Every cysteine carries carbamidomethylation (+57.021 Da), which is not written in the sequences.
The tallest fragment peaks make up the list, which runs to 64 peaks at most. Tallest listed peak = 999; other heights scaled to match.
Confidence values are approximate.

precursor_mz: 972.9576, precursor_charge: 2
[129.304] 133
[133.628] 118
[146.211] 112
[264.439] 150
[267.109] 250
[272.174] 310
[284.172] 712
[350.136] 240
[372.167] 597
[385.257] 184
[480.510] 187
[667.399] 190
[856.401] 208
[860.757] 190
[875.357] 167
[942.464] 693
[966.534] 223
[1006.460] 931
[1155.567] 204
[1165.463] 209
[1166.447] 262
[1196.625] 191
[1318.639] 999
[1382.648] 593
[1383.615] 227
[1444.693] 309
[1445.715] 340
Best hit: FSHETFDDGEIQAALHK
Assignment confidence: 0.90
Chemical formula: C86H125N23O29; Calculated monoisotopic mass: 1943.9014 Da; Mass error: -0.4 ppm; Backbone bonds with an ion: 6 of 16; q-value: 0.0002; Protein match: DNA replication licensing factor MCM3 (LOC113493407, A0A7E5VFW3); Species: Trichoplusia ni
Annotation: y_2 284.17, y_6 667.40, y_9 966.53, y_13 1444.69, b_3 372.17, b_10 1165.46

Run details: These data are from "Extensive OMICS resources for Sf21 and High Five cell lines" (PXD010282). The study covers Spodoptera frugiperda and Trichoplusia ni. Digestion: trypsin. Fragment peaks have been charge-reduced to 1+ wherever their charge could be determined.